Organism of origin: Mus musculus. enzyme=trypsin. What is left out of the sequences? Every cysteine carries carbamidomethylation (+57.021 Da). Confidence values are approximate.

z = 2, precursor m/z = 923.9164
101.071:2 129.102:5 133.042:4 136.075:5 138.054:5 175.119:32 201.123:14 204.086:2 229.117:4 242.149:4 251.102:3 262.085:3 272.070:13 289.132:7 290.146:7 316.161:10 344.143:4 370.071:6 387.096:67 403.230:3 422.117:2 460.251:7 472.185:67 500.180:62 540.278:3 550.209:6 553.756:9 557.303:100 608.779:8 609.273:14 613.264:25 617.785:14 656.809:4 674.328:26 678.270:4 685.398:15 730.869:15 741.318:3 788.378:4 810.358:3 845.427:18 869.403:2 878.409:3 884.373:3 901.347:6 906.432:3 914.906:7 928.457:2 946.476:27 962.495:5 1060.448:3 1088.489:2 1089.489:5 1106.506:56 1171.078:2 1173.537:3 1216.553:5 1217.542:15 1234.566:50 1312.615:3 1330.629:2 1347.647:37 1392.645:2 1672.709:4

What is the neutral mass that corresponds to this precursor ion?
Result 1845.818 Da; calc: (m/z − 1.00728) × 2.

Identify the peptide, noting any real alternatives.
CQ[-17.0265]DILQCTCKPGLDR
Match confidence: 90%
Close rivals: none

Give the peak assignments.
- y5, 557.303
- b3, 387.096
- a4, 472.185
- b4, 500.180
- y9, 1106.506
- y10, 1234.566
- y11, 1347.647
- y1, 175.119
- y8, 946.476
- y11²⁺, 674.328
- b5, 613.264
- y7, 845.427
- y12²⁺, 730.869
- y10-NH3, 1217.542
- y6, 685.398
- y10²⁺, 617.785
- y10-NH3²⁺, 609.273
- int. DI-CO, 201.123
- b2, 272.070
- y9²⁺, 553.756
- y10-H2O²⁺, 608.779
- y2, 290.146
- precursor-H2O²⁺, 914.906
- y4, 460.251
- int. CK, 289.132
- b3-NH3, 370.071
- int. CTCK, 550.209
- b7, 901.347
- y10-H2O, 1216.553
- y9-NH3, 1089.489
- y13²⁺, 788.378
- b14, 1672.709
- int. DI, 229.117
- int. LQ, 242.149
- a1, 133.042
- y5-NH3, 540.278
- int. CT, 262.085
- y3, 403.230
- b6, 741.318
- y11-NH3, 1330.629
- int. CTC, 422.117
- y9-H2O, 1088.489
- imm(Q), 101.071
- y8-H2O, 928.457

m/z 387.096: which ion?
The peak at m/z 387.096 is b3: the first 3 residues (CQD), charge 1+.

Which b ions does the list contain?
b2, b3, b4, b5, b6, b7 and b14.

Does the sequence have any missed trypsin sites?
None present.